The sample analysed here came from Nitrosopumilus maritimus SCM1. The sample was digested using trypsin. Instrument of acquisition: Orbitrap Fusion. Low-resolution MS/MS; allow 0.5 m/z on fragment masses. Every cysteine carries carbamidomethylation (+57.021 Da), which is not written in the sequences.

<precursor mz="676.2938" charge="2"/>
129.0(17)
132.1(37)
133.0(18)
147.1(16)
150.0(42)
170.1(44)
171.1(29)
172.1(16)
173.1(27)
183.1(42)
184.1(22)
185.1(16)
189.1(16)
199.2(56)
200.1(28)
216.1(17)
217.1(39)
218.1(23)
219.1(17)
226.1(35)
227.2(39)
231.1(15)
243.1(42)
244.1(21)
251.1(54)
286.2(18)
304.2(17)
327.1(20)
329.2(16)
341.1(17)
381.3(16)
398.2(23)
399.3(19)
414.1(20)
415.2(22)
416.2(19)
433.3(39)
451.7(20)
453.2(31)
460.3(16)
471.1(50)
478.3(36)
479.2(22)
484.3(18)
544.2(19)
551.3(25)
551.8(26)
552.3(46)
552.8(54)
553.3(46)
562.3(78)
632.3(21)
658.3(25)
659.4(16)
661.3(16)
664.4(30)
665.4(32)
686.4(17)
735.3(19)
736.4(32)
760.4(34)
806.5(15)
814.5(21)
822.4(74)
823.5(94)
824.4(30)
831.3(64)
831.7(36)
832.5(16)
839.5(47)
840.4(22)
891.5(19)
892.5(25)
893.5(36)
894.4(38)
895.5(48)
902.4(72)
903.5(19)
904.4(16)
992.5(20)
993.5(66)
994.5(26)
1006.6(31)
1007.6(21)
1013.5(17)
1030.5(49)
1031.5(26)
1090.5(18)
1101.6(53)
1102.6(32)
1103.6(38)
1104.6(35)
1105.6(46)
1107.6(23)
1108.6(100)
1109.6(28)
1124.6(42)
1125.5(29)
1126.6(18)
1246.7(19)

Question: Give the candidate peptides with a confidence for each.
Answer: SEMFHQAAQATM (prob. 99%)

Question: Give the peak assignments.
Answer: 150.0 -> y1+, 251.1 -> y2+, 217.1 -> b2+, 632.3 -> b5+, 760.4 -> b6+, 831.3 -> b7+, 902.4 -> b8+, 1030.5 -> b9+, 1101.6 -> b10+, 132.1 -> y1-H2O+, 304.2 -> y3-H2O+, 199.2 -> b2-H2O+, 1013.5 -> b9-NH3+, 189.1 -> a2+, 903.5 -> b8+ iso1, 1031.5 -> b9+ iso1, 1102.6 -> b10+ iso1

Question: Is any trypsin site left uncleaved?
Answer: Count: 0.

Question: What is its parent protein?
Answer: Radical SAM domain protein (Nmar_0115, A9A154), residues 548 to 559.